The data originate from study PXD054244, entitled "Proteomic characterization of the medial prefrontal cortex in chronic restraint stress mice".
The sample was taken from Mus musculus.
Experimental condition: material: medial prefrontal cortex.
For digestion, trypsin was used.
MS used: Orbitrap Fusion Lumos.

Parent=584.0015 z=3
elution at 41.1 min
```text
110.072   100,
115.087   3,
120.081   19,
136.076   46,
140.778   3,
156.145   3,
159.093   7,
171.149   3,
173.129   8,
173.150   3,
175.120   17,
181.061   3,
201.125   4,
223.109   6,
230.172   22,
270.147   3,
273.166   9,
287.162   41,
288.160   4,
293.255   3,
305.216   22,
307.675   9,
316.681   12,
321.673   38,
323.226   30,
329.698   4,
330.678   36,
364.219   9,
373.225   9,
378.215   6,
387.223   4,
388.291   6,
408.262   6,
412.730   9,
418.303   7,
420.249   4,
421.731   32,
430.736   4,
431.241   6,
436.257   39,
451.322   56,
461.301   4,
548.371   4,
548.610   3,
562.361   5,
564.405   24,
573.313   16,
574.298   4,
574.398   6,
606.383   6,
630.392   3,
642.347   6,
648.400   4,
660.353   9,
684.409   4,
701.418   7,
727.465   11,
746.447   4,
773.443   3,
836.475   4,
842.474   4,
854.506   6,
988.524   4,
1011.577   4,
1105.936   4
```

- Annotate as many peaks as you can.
  y1 +K[+304.2071] = 451.322, y2 +L = 564.405, y3 +Y = 727.465, b1 +[+304.2071]-M = 436.257, b2 +H = 573.313, b2^2+ = 287.162, b3 +S = 660.353, b3^2+ = 330.678, b4 +L = 773.443, b4^2+ = 387.223, b5^2+ +S = 430.736, b3-H2O = 642.347, b3-H2O^2+ = 321.673, b4-H2O^2+ = 378.215, b5-H2O^2+ = 421.731, a1 = 408.262, int. SL-CO = 173.129, int. SL = 201.125, H immonium = 110.072, Y immonium = 136.076, tag ion = 305.216

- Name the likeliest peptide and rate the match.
  [+304.2071]-MHSLSYYLK[+304.2071] - secure, 99%

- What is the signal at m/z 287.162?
  m/z 287.162 is identified as b2^2+, representing the first 2 residues (MH), charge 2+.

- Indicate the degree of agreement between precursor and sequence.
  The error is +2.6 ppm, given a calculated m/z of 584.0000.